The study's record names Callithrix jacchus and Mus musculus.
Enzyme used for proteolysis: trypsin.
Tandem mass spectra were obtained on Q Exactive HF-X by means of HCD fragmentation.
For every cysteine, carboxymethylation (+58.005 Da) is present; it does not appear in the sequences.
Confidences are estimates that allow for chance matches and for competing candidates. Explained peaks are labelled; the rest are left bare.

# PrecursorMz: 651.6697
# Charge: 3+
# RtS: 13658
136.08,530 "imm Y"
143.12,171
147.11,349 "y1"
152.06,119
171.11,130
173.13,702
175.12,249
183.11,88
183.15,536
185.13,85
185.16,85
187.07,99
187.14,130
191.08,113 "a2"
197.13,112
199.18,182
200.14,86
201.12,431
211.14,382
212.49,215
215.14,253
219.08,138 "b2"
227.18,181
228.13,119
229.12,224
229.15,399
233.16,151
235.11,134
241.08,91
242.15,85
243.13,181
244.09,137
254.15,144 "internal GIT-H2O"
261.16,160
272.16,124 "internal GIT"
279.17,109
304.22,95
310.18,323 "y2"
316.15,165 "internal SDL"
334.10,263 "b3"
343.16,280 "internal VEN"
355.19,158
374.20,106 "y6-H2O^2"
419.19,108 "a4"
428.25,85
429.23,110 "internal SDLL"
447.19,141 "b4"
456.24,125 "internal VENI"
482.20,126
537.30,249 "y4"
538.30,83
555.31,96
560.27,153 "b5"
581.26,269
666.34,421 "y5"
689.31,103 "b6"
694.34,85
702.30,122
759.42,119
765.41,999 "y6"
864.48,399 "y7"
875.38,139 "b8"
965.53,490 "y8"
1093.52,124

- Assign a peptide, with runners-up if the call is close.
  MSDLLEEGITVVENIYK
Estimated confidence: very strong, 99%

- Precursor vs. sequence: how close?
  Theoretical m/z 651.6677; mass error +3.1 ppm.

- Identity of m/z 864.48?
  Assignment for m/z 864.48: y7, i.e. the last 7 residues (VVENIYK), charge 1+.

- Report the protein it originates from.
  Syntaxin binding protein 3 (STXBP3, A0A8I3WHG2, Callithrix jacchus), residues 139 to 155.

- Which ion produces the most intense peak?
  mz=765.41; ion=y6; description=the last 6 residues (VENIYK), charge 1+